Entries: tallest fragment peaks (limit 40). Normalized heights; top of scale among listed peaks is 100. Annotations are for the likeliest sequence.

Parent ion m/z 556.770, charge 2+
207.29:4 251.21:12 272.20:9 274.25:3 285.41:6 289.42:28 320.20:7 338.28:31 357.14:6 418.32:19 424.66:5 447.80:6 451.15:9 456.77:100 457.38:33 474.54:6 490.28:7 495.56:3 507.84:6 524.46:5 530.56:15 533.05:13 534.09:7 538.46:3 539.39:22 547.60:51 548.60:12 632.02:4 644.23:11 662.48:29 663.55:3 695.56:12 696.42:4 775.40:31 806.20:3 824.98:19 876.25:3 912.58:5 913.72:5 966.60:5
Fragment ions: 289.42: y2 +NR | 418.32: y3 +E | 533.05: y4 +D | 662.48: y5 +E | 775.40: y6 +L | 912.58: y7 +H | 456.77: y7 2+ | 338.28: b3 +LSH | 451.15: b4 +L | 695.56: b6 +ED | 272.20: y2-NH3 | 644.23: y5-H2O | 320.20: b3-H2O | 547.60: precursor-H2O 2+ | 663.55: y5 isotope | 696.42: b6 isotope
Leading candidate: LSHLEDENR (very strong)
Modified residues: none
Formula: C45H73N15O18
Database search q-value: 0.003
Observed mass: 1111.525 Da
Order not fixed by the main ion series: L1-S2, N8-R9

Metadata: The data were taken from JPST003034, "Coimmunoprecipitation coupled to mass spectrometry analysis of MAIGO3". The origin of the sample is Arabidopsis thaliana. The study seeks proteins that interact with MAIGO3, a plant-specific ER transmembrane protein that stabilizes Golgi-associated ER exit sites in Arabidopsis. GFP-MAIGO3 was immunoprecipitated and co-purified proteins were identified by mass spectrometry. Protease used: trypsin. Tandem mass spectra were obtained on LTQ Orbitrap by means of CID fragmentation. The fragment scans are low resolution (about ±0.5 m/z).